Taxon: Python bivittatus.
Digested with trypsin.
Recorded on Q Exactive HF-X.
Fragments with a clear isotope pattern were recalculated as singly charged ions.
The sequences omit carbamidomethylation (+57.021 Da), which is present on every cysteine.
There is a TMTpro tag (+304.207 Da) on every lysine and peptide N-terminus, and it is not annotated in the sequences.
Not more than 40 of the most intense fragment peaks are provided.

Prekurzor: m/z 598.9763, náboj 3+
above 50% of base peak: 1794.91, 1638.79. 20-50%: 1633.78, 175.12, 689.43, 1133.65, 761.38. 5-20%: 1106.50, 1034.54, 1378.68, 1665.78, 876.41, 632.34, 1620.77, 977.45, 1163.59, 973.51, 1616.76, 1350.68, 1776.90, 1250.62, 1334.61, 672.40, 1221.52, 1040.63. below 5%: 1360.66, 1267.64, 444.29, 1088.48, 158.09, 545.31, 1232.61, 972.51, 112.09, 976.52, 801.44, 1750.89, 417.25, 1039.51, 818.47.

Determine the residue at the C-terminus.
Arginine, i.e. R.

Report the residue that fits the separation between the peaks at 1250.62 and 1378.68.
The spacing comes out at 128.06. That corresponds to glutamine (Q), residue mass 128.06.

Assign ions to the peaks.
175.12 [y1], 417.25 [y3], 545.31 [y4], 632.34 [y5], 761.38 [y6], 876.41 [y7], 977.45 [y8], 1106.50 [y9], 1221.52 [y10], 1334.61 [y11], 689.43 [b3], 818.47 [b4], 1034.54 [b6], 1163.59 [b7], 1250.62 [b8], 1378.68 [b9], 158.09 [y1-17], 1088.48 [y9-18], 672.40 [b3-17], 801.44 [b4-17], 1232.61 [b8-18], 1360.66 [b9-18], 1350.68 [a9], 1794.91 [p], 112.09 [imm(R-17)]

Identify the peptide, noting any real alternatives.
RLDETDESQLER (confident, 99%)